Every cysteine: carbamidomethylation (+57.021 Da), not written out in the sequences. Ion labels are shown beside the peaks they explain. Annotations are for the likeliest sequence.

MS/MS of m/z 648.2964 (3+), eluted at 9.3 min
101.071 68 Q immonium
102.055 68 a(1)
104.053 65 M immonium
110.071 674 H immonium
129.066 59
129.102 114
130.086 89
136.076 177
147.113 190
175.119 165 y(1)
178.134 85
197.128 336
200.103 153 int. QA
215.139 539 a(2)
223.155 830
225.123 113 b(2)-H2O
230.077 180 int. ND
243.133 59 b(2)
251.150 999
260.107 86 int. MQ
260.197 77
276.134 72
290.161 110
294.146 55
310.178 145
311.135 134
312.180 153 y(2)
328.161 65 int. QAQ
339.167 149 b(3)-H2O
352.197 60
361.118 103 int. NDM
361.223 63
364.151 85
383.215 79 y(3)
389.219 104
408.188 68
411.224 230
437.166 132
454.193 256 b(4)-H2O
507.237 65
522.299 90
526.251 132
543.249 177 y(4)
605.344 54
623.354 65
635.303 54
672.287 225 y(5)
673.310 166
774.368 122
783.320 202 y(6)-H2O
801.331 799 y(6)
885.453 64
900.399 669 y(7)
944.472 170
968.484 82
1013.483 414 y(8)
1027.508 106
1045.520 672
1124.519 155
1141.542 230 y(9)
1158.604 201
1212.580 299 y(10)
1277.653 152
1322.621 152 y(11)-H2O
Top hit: ELNDMQAQLVEECAHR [0.99]
Formula: C78H127N25O29S2
Theoretical neutral mass: 1941.8673 Da
Backbone bonds with an ion: 11 of 15
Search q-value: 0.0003
Observed mass: 1941.867 Da

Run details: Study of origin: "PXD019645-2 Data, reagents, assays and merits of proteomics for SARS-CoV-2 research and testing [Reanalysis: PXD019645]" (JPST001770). Digestion of the proteins employed trypsin. The experiment used Orbitrap Fusion Lumos as its mass spectrometer.